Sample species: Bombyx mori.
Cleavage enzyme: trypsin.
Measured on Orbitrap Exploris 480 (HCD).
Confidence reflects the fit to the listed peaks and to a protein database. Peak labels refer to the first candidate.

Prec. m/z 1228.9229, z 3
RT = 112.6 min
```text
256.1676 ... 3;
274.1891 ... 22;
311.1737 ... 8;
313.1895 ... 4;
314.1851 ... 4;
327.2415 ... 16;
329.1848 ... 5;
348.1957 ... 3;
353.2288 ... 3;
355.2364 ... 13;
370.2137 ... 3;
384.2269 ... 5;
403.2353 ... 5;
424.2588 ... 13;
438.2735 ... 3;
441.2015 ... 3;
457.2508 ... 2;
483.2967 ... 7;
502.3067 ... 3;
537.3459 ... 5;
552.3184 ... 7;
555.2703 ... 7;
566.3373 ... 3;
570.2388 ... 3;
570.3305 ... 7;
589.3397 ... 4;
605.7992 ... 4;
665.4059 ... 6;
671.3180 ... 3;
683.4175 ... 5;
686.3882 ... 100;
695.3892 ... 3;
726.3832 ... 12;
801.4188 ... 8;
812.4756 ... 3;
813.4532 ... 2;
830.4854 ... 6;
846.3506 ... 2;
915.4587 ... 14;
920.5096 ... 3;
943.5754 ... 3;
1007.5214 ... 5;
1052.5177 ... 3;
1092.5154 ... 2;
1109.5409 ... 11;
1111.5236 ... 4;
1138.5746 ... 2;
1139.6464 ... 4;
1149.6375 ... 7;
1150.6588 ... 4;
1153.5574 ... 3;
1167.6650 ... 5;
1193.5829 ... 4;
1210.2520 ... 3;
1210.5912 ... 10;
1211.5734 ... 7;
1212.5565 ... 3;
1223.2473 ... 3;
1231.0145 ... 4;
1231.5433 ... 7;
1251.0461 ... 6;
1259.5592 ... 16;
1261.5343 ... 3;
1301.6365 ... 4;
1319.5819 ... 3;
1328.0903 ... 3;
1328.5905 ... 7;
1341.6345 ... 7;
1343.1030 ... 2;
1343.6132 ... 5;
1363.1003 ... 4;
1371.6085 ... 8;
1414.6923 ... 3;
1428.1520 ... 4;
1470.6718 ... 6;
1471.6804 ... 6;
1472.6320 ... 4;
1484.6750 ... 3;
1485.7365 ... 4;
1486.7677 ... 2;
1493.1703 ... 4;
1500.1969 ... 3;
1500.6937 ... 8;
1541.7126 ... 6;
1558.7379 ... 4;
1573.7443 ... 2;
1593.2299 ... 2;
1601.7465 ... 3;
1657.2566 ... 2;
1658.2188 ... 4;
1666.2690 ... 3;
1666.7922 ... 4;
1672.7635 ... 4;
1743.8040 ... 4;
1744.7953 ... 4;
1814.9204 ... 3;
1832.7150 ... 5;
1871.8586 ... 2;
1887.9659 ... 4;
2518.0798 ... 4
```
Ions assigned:
274.19: y(2) +VR
403.24: y(3) +E
502.31: y(4) +V
589.34: y(5) +S
686.39: y(6) +P
801.42: y(7) +D
915.46: y(8) +N
1109.54: y(9) +H(cam)
555.27: y(9)++
1210.59: y(10) +T
605.80: y(10)++
1341.63: y(11) +M
671.32: y(11)++
1470.67: y(12) +E
1541.71: y(13) +A
1672.76: y(14) +M
1743.80: y(15) +A
1871.86: y(16) +Q
2518.08: y(22)
1259.56: y(22)++
1328.09: y(23)++ +H
1371.61: y(24)++ +S
1428.15: y(25)++ +I
1601.75: y(28)++ +SIF
355.24: b(4)
483.30: b(5) +Q
570.33: b(6) +S
683.42: b(7) +I
830.49: b(8) +F
943.58: b(9) +I
1167.67: b(11) +SH
1500.20: b(27)++
1092.52: y(9)-NH3
1193.58: y(10)-NH3
1251.05: y(22)-NH3++
1319.58: y(23)-NH3++
1363.10: y(24)-NH3++
1493.17: y(26)-NH3++
1593.23: y(28)-NH3++
1657.26: y(29)-NH3++
552.32: b(6)-H2O
665.41: b(7)-H2O
812.48: b(8)-H2O
813.45: b(8)-NH3
1149.64: b(11)-H2O
327.24: a(4)
1223.25: precursor-NH3+++
256.17: int(AAI)
311.17: int(IQS-H2O)
313.19: int(AIQ)
329.18: int(IQS)
348.20: int(SIF)
384.23: int(AAIQ)
1328.59: y(23)++ M+1
1471.68: y(12) M+1
1500.69: b(27)++ M+1
1744.80: y(15) M+1
Sequence: VAAIQSIFISHPTGEMMQAMAEMTH(cam)NDPSVEVR, probability 90%
Formula: C156H250N44O51S4 | Calculated mass: 3683.7204 Da | Mass error: +7.2 ppm | Intensity explained: 72% | Residues the ladder does not order: V1-I4, P12-M17, V32-R33